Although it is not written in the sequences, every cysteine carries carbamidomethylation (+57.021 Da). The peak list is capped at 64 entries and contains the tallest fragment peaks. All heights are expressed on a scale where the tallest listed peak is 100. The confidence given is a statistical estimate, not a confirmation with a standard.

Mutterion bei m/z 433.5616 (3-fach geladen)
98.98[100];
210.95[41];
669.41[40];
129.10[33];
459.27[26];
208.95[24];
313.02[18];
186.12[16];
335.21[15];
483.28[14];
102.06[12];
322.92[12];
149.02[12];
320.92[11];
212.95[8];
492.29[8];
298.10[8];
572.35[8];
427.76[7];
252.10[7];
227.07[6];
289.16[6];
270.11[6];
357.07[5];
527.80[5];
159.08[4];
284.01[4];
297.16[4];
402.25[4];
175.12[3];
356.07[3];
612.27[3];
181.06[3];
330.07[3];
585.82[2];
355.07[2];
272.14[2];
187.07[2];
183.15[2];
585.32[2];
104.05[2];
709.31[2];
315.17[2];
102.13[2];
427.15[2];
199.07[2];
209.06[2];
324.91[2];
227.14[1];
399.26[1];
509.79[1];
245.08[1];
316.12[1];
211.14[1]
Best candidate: EN[Deamidated]AEGKPLGINR
Probability correct: 99%
Could also be: n/a
Theoretical neutral mass: 1297.6626 Da
Precursor mass error: +0.3 ppm
Share of listed intensity explained: 36%
Bonds covered: 11 of 11
Fragment assignments:
y6: 669.41
y4: 459.27
y6^2: 335.21
y9-18^2: 483.28
a1: 102.06
y9^2: 492.29
b3-18: 298.10
y5: 572.35
y8^2: 427.76
b2-18: 227.07
y2: 289.16
y10^2: 527.80
int. EGK-18: 297.16
y3: 402.25
y1: 175.12
b6-18: 612.27
y11^2 isotope: 585.82
y2-17: 272.14
y11^2: 585.32
b7-18: 709.31
int. EGK: 315.17
b4-18: 427.15
y7^2: 399.26
b2: 245.08
b3: 316.12

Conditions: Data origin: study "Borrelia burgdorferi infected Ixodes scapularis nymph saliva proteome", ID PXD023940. Enzymatic digestion was performed using trypsin. Mass spectrometer: Q Exactive.